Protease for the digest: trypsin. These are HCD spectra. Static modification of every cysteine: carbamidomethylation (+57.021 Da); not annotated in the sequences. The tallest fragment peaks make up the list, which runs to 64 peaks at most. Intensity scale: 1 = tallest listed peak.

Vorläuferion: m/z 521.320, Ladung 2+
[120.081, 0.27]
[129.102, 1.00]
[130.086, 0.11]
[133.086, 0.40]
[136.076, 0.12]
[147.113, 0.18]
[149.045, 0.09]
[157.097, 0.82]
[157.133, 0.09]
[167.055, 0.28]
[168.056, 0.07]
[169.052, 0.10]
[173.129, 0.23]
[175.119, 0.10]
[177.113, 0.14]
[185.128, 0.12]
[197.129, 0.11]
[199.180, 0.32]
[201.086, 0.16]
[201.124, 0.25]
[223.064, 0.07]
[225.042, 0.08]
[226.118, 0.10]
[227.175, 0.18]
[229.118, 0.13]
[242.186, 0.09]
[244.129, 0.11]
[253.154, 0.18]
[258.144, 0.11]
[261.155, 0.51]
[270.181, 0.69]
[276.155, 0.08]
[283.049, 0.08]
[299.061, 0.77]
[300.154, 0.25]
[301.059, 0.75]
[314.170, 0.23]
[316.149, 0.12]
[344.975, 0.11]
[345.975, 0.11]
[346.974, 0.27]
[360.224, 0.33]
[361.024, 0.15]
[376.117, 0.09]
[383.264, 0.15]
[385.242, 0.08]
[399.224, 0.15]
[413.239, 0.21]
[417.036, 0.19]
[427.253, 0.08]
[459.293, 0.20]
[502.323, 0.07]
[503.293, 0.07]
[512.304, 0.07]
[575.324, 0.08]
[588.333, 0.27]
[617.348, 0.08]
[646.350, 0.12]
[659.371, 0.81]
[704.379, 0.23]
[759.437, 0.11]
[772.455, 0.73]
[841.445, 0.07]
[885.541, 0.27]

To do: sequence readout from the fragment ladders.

From precursor m/z 521.320 and charge 2+, the neutral mass comes to 1040.625 Da.

y series, reading in from the C-terminus, initial value water plus a proton (19.018):
y1 147.113: +128.095 = K
y2 261.155: +114.042 = N
y3 360.224: +99.069 = V
y4 459.293: +99.069 = V
y5 588.333: +129.040 = E
y6 659.371: +71.038 = A
y7 772.455: +113.084 = L/I
y8 885.541: +113.086 = L/I
The whole peptide (MH+) lies 156.09 above the last y ion, matching maybe R, or G + V; order not shown

b ladder as read from the N-terminus, with a proton (1.007) as the base:
b? 157.097: +156.090 = maybe R, or G + V; order not shown
b? 270.181: +113.084 = L/I
b? 383.264: +113.083 = L/I

Reading, N- to C-terminus: <gap 156.090>LLAEVVNK (unresolved stretches are given as masses). I and L are not distinguished.

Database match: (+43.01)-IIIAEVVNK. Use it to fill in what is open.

The gap of 156.090 is (+43.01)-I, calculated 156.090.
The whole peptide comes to 1040.623 Da, against 1040.625 measured.

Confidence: secure, 99%
Peak labels: a_1 = 129.102, b_1 = 157.097, y_6 = 659.371, y_7 = 772.455, b_2 = 270.181, y_2 = 261.155, y_3 = 360.224, II-CO internal = 199.180, y_8 = 885.541, y_5 = 588.333, AEV internal = 300.154, EV-CO internal = 201.124, IAE internal = 314.170, IAEV internal = 413.239, y_4 = 459.293, II internal = 227.175, y_1 = 147.113, AE internal = 201.086, AEVV internal = 399.224, b_3 = 383.264, EV internal = 229.118, IA internal = 185.128, y_1-NH3 = 130.086, y_2-NH3 = 244.129, a_2 = 242.186, IA-CO internal = 157.133, IIAE internal = 427.253